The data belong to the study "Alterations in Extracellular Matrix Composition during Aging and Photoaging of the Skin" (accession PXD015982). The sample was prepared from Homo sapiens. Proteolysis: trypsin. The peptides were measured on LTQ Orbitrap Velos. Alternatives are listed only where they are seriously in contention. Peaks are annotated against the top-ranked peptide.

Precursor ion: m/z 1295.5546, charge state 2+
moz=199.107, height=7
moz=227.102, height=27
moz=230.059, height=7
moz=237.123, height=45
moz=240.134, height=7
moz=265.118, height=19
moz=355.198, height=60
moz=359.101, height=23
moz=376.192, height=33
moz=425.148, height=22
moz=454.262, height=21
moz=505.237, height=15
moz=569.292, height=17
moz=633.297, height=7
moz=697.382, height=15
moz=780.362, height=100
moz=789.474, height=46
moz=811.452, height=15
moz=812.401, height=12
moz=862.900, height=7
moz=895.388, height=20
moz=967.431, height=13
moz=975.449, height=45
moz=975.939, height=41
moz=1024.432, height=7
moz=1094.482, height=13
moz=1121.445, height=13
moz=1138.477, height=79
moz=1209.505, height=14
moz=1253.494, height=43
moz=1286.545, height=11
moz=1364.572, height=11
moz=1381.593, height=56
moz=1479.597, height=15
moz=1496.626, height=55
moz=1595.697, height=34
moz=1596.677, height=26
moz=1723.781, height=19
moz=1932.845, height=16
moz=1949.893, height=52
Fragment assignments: 376.192 (y(3)), 505.237 (y(4)), 633.297 (y(5)), 780.362 (y(6)), 895.388 (y(7)), 1024.432 (y(8)), 1138.477 (y(9)), 1253.494 (y(10)), 1381.593 (y(11)), 1496.626 (y(12)), 1595.697 (y(13)), 1723.781 (y(14)), 1949.893 (y(16)), 975.449 (y(16) 2+), 265.118 (b(2)), 425.148 (b(3)), 1094.482 (b(9)), 1209.505 (b(10)), 1121.445 (y(9)-NH3), 1364.572 (y(11)-NH3), 1479.597 (y(12)-NH3), 1932.845 (y(16)-NH3), 237.123 (a(2)), 1286.545 (precursor-H2O 2+), 199.107 (internal EP-CO), 227.102 (internal EP), 355.198 (internal PEK), 454.262 (internal PEKV), 569.292 (internal PEKVD), 697.382 (internal PEKVDK)
Proposed sequence: TYC[Carbamidomethyl]SEPEKVDKDNEDFQESNR
How sure: very high, 99%
Competing matches: none in contention
Mods: carbamidomethylation on C3; Elemental formula: C106H160N30O44S; Precursor error: +0.8 ppm; Explained intensity: 82%; Taxon: Homo sapiens; Measured neutral mass: 2589.095 Da; Residues the ladder does not order: T1-Y2, S4-E5, P6-E7, S19-R21